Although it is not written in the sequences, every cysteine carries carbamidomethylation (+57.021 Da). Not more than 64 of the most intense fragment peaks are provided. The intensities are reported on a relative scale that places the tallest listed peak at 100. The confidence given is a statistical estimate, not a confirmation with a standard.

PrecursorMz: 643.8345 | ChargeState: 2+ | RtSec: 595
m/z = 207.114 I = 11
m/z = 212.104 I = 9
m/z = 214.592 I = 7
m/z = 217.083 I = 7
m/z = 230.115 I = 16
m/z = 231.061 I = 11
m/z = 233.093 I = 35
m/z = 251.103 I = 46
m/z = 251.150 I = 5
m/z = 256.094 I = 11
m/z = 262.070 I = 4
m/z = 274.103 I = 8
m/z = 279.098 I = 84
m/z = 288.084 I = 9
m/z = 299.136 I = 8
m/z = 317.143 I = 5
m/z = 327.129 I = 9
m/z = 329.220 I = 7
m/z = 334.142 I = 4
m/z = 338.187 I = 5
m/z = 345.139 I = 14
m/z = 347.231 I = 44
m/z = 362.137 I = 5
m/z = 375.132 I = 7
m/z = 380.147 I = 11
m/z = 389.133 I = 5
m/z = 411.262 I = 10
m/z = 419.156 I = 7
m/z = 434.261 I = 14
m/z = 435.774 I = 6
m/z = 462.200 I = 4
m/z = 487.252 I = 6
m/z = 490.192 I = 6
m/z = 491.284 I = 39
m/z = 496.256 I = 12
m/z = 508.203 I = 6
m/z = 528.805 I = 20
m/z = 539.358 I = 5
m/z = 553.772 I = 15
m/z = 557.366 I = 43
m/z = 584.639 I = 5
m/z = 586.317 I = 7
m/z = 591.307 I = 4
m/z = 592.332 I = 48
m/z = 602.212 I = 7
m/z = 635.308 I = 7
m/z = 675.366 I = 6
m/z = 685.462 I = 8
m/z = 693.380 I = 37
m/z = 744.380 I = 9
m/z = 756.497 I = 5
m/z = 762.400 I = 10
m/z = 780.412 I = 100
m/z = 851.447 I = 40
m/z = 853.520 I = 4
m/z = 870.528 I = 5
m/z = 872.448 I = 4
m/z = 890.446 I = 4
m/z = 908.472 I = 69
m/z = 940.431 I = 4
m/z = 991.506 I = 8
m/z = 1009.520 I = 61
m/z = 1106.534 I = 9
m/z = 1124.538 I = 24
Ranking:
1. DDGENAKPIK[Lactyl]K	leaning, 75%
Neutral mass: 1285.654 Da
Fragment annotation: b2 231.061 | b3 288.084 | y2-H2O 329.220 | y2 347.231 | int. PIK[Lactyl] 411.262 | y7^2+ 435.774 | b9-NH3^2+ 462.200 | y8-H2O^2+ 491.284 | y9^2+ 528.805 | y4-H2O 539.358 | y4 557.366 | y10^2+ 586.317 | b6 602.212 | precursor-NH3^2+ 635.308 | y5 685.462 | y6 756.497 | y7-NH3 853.520 | y7 870.528 | b9 940.431

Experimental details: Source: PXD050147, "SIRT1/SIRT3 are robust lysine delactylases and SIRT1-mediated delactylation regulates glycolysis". Sample: Homo sapiens. Conditions of this sample: strain: HepG2; material: cells; health: hepatoblastoma; genotype: SIRT1 knockout; extract: lysine lactylation peptide enrichment (pan anti-Kla). The protease here was trypsin. The instrument in this experiment was Q Exactive HF; ions were fragmented by HCD.